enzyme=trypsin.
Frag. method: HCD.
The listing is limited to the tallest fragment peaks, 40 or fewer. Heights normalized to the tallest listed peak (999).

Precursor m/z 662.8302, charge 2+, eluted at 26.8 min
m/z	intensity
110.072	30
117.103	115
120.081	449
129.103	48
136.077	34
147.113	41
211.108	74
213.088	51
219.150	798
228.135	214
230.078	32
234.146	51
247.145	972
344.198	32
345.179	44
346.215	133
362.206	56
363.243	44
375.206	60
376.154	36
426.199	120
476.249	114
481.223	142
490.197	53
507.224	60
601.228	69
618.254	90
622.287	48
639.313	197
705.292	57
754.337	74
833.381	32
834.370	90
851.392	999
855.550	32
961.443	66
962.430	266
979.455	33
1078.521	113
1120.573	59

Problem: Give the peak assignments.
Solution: F immonium at 120.081 | y(1)-H2O at 129.103 | Y immonium at 136.077 | y(1) at 147.113 | internal PD at 213.088 | a(2) at 219.150 | internal VQ at 228.135 | y(2) at 234.146 | b(2) at 247.145 | y(3)-H2O at 344.198 | y(3)-NH3 at 345.179 | b(3) at 346.215 | y(3) at 362.206 | internal FVQ at 375.206 | internal PDY at 376.154 | y(7) 2+ at 426.199 | y(4) at 476.249 | y(8)-H2O 2+ at 481.223 | internal PDYN at 490.197 | internal PDYNQ at 618.254 | y(5)-NH3 at 622.287 | y(5) at 639.313 | internal PDYNQS at 705.292 | y(6) at 754.337 | y(7)-H2O at 833.381 | y(7)-NH3 at 834.370 | y(7) at 851.392 | y(8)-H2O at 961.443 | y(8)-NH3 at 962.430 | y(8) at 979.455 | y(9) at 1078.521

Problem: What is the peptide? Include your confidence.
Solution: VFVQPDYNQSK (almost certain, 99%)